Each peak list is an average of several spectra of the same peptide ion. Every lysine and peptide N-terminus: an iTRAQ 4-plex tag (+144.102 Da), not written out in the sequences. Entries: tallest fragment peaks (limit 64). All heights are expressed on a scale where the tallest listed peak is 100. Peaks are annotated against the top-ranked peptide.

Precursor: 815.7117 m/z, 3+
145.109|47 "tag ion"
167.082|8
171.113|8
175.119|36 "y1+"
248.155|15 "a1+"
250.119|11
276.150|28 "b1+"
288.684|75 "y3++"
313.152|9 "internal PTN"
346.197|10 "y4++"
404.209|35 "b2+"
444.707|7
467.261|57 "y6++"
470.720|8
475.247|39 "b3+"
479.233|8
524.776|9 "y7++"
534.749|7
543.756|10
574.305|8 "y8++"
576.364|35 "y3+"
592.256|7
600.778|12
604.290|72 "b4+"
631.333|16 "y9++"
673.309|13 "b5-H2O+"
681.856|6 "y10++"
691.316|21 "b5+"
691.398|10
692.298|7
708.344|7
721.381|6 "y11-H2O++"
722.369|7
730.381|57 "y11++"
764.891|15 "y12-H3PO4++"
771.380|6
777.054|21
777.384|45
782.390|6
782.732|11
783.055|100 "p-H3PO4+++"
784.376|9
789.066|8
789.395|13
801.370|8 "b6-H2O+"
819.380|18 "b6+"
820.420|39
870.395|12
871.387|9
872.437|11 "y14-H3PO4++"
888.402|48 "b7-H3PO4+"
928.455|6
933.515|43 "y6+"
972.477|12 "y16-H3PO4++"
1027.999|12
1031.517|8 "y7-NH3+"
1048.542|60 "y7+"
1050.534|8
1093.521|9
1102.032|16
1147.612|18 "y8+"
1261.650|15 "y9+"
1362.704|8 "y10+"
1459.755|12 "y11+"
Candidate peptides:
- MQAESQS(ph)PTNVDLEDKER: firm, 99%
PTMs: phosphorylation on S7; Elemental formula: C91[13C]6H162N27[15N]2O40PS; Calculated mass: 2444.1134 Da; Matched intensity: 74%; Cleavages seen: 15 of 17; From protein: 182 kDa tankyrase-1-binding protein (Tnks1bp1, P58871); Residues: 1057-1074; Species: Mus musculus; Order not fixed by the main ion series: L13-E14, K16-E17

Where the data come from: Sample species: Mus musculus. The technique used to fragment the peptides was HCD.